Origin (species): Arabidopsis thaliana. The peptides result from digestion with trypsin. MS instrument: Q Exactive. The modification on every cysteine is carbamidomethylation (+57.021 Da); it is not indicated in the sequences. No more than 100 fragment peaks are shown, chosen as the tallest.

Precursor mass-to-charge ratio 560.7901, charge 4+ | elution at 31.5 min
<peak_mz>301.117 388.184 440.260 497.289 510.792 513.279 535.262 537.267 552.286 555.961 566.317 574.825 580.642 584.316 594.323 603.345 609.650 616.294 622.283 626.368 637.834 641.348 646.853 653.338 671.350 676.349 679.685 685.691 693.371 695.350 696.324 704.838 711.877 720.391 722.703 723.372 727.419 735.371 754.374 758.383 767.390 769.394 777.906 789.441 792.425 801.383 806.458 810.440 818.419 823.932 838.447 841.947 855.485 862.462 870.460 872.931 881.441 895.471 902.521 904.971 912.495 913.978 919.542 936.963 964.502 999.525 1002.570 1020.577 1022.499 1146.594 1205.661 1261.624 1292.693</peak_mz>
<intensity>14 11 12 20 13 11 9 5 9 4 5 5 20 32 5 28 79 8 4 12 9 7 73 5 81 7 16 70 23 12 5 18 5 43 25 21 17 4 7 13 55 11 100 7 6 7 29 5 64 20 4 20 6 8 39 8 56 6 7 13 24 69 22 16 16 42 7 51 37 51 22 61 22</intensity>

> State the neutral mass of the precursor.
That works out to 2239.131 Da: (m/z − 1.00728) × 4.

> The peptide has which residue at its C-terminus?
It is lysine (K).

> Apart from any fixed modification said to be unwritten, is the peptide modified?
Modifications to report: none.

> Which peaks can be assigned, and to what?
301.117  b3+
388.184  internal SGKD
510.792  y8++
513.279  internal IRQD
537.267  y4+
566.317  y9-NH3++
574.825  y9++
580.642  y15+++
594.323  y10-H2O++
603.345  y10++
609.650  y16+++
637.834  y11-H2O++
646.853  y11++
676.349  y5-NH3+
685.691  y18+++
693.371  y5+
711.877  y12-NH3++
720.391  y12++
769.394  y13-NH3++
777.906  y13++
801.383  b8+
806.458  y6+
841.947  y14++
870.460  y15++
902.521  y7-NH3+
904.971  y16-H2O++
913.978  y16++
919.542  y7+
1002.570  y8-H2O+
1020.577  y8+
1205.661  y10+
1292.693  y11+

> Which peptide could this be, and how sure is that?
1) GQDLSGKDFSGQTLIRQDFK - 0.99
Probable second peptide in the scan: VGFFSSGPPAR (2+), giving y4+ 440.260, y6+ 584.316, y7+ 671.350, y8+ 818.419